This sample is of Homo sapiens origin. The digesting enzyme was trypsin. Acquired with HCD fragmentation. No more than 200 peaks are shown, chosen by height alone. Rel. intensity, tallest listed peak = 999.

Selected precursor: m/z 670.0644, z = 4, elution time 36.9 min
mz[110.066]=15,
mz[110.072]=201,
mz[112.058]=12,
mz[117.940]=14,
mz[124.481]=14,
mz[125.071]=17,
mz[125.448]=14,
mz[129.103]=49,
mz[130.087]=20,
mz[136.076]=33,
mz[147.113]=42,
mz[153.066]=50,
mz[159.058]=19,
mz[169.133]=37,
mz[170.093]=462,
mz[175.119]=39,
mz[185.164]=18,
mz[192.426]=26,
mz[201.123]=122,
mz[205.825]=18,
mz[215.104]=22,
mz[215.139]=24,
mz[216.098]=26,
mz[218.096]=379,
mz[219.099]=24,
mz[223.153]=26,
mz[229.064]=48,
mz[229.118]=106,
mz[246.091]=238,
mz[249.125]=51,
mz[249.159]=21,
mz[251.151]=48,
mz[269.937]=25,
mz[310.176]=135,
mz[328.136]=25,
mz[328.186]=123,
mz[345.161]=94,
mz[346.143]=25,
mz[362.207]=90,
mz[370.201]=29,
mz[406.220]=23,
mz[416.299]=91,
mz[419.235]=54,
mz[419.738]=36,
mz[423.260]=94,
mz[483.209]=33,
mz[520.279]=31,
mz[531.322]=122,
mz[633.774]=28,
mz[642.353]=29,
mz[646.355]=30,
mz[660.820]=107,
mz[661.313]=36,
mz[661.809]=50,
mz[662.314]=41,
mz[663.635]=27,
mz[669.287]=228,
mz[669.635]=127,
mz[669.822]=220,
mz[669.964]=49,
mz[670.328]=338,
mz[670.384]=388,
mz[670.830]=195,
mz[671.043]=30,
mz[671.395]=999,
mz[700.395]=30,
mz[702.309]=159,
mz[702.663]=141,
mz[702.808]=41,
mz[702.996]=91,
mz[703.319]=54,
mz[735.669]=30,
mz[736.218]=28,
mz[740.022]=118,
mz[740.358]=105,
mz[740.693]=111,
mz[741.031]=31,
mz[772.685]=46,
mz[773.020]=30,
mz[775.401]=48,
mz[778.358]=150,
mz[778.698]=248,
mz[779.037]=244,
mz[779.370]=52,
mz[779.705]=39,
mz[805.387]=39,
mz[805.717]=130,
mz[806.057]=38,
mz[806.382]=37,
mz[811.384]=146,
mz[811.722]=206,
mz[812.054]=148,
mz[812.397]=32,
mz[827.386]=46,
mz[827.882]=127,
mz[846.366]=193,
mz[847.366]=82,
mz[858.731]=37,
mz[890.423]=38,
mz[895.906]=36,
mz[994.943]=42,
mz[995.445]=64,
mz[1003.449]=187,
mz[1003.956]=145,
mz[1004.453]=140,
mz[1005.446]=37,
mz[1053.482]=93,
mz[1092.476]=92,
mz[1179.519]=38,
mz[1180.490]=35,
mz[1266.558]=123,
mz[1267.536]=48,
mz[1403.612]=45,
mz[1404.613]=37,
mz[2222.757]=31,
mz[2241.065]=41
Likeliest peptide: NMVDLVNTHHLHSSSDDEDDRLK
Reliability: 0.99
Formula: C109H173N35O42S; Matched intensity: 46%; Bond coverage: 16 of 22; Protein match: Serine/threonine-protein phosphatase 6 regulatory subunit 1 (PPP6R1, Q9UPN7); Position in protein: 517-539; Neutral mass: 2676.228 Da; Order not shown by the fragments: N1-M2, L5-V6, N7-T8, H10-L11, S15-D16, R21-L22
Ions assigned: immonium H = 110.072, y(1)-H2O+ = 129.103, y(1)-NH3+ = 130.087, y(1)+ = 147.113, int. DL-CO = 201.123, int. VD = 215.104, int. NT = 216.098, a(2)+ = 218.096, a(2)+ isotope = 219.099, b(2)-NH3+ = 229.064, int. DL = 229.118, b(2)+ = 246.091, int. HL = 251.151, b(3)-NH3+ = 328.136, int. VDL = 328.186, b(3)+ = 345.161, int. MVD = 346.143, y(3)+ = 416.299, y(4)+ = 531.322, y(11)++ = 633.774, y(5)+ = 646.355, y(12)++ = 702.309, y(12)++ isotope = 702.808, y(19)+++ = 740.022, y(19)+++ isotope = 740.358, y(19)+++ 2nd isotope = 740.693, y(19)+++ 3rd isotope = 741.031, y(6)+ = 775.401, y(20)+++ = 778.358, y(20)+++ isotope = 778.698, y(20)+++ 2nd isotope = 779.037, y(20)+++ 3rd isotope = 779.370, y(21)+++ = 811.384, y(21)+++ isotope = 811.722, y(21)+++ 2nd isotope = 812.054, y(14)++ = 827.386, b(15)-H2O++ = 827.882, y(7)+ = 890.423, y(15)++ = 895.906, y(17)-NH3++ = 994.943, y(17)-NH3++ isotope = 995.445, y(17)++ = 1003.449, y(17)++ isotope = 1003.956, y(17)++ 2nd isotope = 1004.453, y(9)+ = 1092.476, y(10)+ = 1179.519, y(11)+ = 1266.558, y(12)+ = 1403.612, y(12)+ isotope = 1404.613